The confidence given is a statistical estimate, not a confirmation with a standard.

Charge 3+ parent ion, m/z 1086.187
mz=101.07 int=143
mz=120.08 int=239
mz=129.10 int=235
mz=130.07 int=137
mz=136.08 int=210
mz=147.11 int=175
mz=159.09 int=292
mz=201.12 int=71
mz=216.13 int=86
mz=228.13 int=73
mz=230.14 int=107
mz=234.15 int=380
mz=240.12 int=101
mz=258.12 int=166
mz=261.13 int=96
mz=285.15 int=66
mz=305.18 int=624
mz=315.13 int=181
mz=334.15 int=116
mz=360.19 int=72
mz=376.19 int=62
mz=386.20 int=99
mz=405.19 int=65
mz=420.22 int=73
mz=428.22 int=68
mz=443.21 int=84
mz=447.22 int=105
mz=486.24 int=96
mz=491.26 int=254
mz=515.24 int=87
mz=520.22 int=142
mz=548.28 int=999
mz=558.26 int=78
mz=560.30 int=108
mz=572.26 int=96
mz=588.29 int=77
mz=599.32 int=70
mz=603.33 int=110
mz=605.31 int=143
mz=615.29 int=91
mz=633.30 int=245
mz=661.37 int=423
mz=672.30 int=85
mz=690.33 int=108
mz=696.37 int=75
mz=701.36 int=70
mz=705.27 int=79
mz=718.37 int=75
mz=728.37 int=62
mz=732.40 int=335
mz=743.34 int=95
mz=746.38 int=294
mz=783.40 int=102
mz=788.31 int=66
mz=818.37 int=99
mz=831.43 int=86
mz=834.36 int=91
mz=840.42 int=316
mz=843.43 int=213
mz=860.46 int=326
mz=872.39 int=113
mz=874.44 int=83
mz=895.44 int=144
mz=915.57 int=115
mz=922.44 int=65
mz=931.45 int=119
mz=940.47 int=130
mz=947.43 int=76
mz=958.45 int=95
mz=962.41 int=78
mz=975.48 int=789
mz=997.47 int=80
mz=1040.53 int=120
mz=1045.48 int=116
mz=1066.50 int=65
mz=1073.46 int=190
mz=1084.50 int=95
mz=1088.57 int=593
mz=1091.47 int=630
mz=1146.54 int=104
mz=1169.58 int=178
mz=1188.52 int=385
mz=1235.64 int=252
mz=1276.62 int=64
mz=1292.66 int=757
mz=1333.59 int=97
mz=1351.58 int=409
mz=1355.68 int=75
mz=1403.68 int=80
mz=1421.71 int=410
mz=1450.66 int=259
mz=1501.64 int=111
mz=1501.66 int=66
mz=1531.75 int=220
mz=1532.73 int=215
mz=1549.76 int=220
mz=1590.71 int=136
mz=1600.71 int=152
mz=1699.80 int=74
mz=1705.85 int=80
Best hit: WAFDLLDDDPYVTGVQEGFLDQAIGWASK
Estimated probability: 0.98
Calculated monoisotopic mass: 3255.5401 Da
Explained intensity: 68%
Bond coverage: 23 of 28
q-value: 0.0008
Termini: one end was not made by the enzyme
Residues whose order the peaks leave open: W1-F3, G14-V15
Annotation:
101.07,Q immonium
120.08,F immonium
136.08,Y immonium
147.11,y1
159.09,W immonium
201.12,int. VT
228.13,int. VQ
234.15,y2
285.15,int. GVQ
305.18,y3
315.13,int. QEG
360.19,int. PYV
386.20,int. TGVQ
405.19,b3
447.22,int. AFDL
491.26,y4
520.22,b4
548.28,y5
605.31,a5
615.29,b5-H2O
633.30,b5
661.37,y6
728.37,b6-H2O
732.40,y7
746.38,b6
843.43,y8-NH3
860.46,y8
895.44,y17-NH3²⁺
975.48,y9
1073.46,b9-H2O
1088.57,y10
1091.47,b9
1188.52,b10
1235.64,y11
1292.66,y12
1333.59,b11-H2O
1351.58,b11
1421.71,y13
1450.66,b12
1531.75,y14-H2O
1532.73,y14-NH3
1549.76,y14
1590.71,b14-H2O
1705.85,y16

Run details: Peptides were produced with trypsin as the protease.